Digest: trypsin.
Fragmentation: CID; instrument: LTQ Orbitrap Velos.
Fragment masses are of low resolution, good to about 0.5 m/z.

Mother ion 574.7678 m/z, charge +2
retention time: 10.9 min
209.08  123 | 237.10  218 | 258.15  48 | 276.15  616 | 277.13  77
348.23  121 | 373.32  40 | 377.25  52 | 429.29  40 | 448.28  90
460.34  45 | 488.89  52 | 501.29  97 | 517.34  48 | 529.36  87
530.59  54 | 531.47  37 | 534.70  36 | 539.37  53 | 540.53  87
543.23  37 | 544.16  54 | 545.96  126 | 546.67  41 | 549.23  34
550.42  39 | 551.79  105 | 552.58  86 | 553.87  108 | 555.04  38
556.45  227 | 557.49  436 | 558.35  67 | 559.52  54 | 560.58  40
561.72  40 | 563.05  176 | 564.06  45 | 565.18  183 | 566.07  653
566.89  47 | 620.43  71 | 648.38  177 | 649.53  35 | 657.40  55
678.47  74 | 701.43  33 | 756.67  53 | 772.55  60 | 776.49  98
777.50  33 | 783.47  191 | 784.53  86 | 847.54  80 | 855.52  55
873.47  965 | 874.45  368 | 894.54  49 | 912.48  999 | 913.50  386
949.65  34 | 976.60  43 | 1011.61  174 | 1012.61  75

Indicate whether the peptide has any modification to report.
Nope.

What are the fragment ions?
276.15,y_2
620.43,y_5
783.47,y_6
912.48,y_7
1011.61,y_8
237.10,b_2
529.36,b_4
657.40,b_5
873.47,b_7
258.15,y_2-H2O
373.32,y_3-H2O
894.54,y_7-H2O
348.23,b_3-H2O
855.52,b_7-H2O
209.08,a_2
501.29,a_4
566.07,p-H2O++
784.53,y_6 iso1
874.45,b_7 iso1
913.50,y_7 iso1
1012.61,y_8 iso1

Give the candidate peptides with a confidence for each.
{"HVEYQTDTR": "confident"}

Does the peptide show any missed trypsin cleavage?
Zero missed sites.